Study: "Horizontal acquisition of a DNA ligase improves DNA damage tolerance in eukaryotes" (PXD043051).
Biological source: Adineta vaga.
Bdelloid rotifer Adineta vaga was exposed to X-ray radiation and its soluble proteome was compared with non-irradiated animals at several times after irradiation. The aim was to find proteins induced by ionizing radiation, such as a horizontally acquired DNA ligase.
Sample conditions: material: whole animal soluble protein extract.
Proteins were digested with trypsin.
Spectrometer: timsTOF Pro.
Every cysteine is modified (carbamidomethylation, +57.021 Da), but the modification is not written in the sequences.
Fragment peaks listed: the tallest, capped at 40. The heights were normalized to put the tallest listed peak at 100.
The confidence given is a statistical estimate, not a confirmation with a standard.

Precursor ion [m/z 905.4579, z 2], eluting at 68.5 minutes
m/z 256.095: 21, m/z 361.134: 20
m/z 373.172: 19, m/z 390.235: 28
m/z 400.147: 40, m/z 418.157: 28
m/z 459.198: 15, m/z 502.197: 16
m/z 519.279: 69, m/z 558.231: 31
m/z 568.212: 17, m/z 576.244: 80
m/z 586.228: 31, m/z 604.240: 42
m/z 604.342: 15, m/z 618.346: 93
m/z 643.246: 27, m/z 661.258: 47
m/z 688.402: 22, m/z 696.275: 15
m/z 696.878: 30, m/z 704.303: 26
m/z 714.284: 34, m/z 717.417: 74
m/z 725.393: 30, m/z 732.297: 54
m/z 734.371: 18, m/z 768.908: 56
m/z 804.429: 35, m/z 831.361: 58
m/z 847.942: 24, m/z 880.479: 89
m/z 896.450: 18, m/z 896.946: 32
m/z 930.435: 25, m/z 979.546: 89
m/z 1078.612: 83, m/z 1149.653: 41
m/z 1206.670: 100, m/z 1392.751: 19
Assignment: DSASGWGAVVYVVEKDK (high, 99%)
Modifications: none | Chemical formula: C81H124N20O27 | Precursor mass error: +3.7 ppm | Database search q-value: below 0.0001 | Precursor neutral mass: 1808.901 Da | Order not shown by the fragments: K15-K17
Peaks accounted for:
1206.670 y_11
618.346 y_5
979.546 y_8
880.479 y_7
1078.612 y_9
576.244 a_6
717.417 y_6
519.279 y_4
831.361 b_9
768.908 y_14^2
732.297 b_8
661.258 b_7
604.240 b_6
1149.653 y_10
400.147 b_5-H2O
804.429 y_15^2
714.284 b_8-H2O
896.946 precursor-NH3^2
586.228 b_6-H2O
696.878 y_12^2
725.393 y_13^2
390.235 y_3
418.157 b_5
643.246 b_7-H2O
704.303 a_8
930.435 b_10
847.942 y_16^2
256.095 b_3-H2O
361.134 b_4
1392.751 y_12
373.172 int EKD
896.450 precursor-H2O^2